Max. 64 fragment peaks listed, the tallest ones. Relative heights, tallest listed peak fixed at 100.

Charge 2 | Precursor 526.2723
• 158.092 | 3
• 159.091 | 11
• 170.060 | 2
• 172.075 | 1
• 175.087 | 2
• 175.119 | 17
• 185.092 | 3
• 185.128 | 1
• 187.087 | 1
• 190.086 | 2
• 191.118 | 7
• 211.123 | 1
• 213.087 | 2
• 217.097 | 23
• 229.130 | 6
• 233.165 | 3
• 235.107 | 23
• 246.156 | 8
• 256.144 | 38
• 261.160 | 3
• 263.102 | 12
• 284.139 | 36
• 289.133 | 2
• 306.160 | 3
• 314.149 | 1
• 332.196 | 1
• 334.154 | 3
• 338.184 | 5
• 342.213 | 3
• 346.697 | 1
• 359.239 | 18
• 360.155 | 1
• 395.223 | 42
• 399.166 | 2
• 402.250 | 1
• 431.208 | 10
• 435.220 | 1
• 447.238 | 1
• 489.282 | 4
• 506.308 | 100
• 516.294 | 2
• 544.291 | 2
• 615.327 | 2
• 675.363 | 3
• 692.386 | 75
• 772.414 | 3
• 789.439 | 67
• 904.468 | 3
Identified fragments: 175.119 -> y1, 246.156 -> y2, 359.239 -> y3, 506.308 -> y4, 692.386 -> y5, 346.697 -> y5++, 789.439 -> y6, 395.223 -> y6++, 904.468 -> y7, 263.102 -> b2, 360.155 -> b3, 158.092 -> y1-NH3, 229.130 -> y2-NH3, 342.213 -> y3-NH3, 489.282 -> y4-NH3, 675.363 -> y5-NH3, 338.184 -> y5-NH3++, 772.414 -> y6-NH3, 235.107 -> a2, 185.092 -> internal DP-CO, 185.128 -> internal LA, 213.087 -> internal DP, 233.165 -> internal FL-CO, 256.144 -> internal PW-CO, 261.160 -> internal FL, 284.139 -> internal PW, 306.160 -> internal WF-CO, 332.196 -> internal FLA, 334.154 -> internal WF, 399.166 -> internal DPW, 431.208 -> internal PWF, 447.238 -> internal WFL, 544.291 -> internal PWFL, 615.327 -> internal PWFLA, 159.091 -> imm. W
Sequence: FDPWFLAR, probability 0.99
Precursor error: +1.3 ppm | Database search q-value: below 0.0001 | Organism: Ruegeria pomeroyi | Neutral mass: 1050.530 Da

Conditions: Species listed for the study: Alteromonas macleodii and Ruegeria pomeroyi DSS-3. For digestion, trypsin was used. The instrument used was Orbitrap Fusion.